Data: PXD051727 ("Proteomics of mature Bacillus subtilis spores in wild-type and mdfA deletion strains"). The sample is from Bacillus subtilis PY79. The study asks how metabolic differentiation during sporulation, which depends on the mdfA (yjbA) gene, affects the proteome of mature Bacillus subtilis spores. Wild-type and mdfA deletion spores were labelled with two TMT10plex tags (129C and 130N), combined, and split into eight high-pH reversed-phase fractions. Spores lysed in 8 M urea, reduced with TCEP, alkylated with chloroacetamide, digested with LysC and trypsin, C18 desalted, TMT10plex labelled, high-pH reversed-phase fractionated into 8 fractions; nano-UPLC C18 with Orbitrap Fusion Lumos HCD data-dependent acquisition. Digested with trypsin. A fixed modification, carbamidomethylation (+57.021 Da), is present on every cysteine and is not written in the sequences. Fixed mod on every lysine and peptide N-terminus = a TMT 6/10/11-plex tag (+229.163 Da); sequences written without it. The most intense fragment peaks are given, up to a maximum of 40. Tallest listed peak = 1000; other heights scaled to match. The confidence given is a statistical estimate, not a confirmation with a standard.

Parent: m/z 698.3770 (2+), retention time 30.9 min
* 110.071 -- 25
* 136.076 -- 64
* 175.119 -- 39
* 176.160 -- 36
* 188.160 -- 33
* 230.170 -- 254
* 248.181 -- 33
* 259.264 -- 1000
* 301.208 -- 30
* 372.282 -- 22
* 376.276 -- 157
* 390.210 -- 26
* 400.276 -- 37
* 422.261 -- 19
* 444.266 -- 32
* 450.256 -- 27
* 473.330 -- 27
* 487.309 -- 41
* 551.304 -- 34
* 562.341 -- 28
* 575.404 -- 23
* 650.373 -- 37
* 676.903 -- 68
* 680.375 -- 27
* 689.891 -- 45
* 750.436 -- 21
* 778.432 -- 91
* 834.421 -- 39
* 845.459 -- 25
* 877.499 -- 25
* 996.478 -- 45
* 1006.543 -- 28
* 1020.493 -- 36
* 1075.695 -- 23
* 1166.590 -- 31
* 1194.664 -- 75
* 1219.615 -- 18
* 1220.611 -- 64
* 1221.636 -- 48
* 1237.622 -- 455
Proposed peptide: GYTPADAN(+0.98)K, 35%
Observed mass: 1394.739 Da
Identified fragments:
mz,ion
376.276,y1
562.341,y3
845.459,y6
450.256,b2
551.304,b3
834.421,b6
1020.493,b8
422.261,a2
136.076,immonium Y
230.170,intact tag